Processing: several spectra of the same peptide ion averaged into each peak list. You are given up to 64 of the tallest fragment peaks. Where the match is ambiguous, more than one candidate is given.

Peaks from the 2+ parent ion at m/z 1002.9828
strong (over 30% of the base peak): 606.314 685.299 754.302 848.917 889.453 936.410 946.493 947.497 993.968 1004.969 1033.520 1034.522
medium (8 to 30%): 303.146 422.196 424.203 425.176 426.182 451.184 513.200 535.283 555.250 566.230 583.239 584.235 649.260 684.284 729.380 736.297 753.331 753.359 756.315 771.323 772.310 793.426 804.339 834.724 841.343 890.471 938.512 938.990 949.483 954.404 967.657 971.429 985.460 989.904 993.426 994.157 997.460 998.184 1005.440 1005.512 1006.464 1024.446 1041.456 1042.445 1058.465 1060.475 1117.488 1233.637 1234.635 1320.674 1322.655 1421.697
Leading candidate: FYN(+0.98)SATSSLSGPSVALGMSK
Assignment confidence: secure, 99%
Chemical formula: C87H137N21O31S
Calculated monoisotopic mass: 2003.9510 Da
Matched intensity: 45%
Residues whose order the peaks leave open: F1-N3, S8-L9, P12-V14, G17-K20
Annotation: 422.196 y4, 535.283 y5, 606.314 y6, 889.453 y9, 946.493 y10, 1033.520 y11, 1233.637 y13, 1320.674 y14, 1421.697 y15, 426.182 b3, 513.200 b4, 584.235 b5, 685.299 b6, 772.310 b7, 566.230 b5-H2O, 754.302 b7-H2O, 841.343 b8-H2O, 954.404 b9-H2O, 1041.456 b10-H2O, 1042.445 b10-NH3, 993.968 precursor-H2O^2, 890.471 y9 13C, 947.497 y10 13C

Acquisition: The biological material was derived from Zea mays. Fragmented by CID.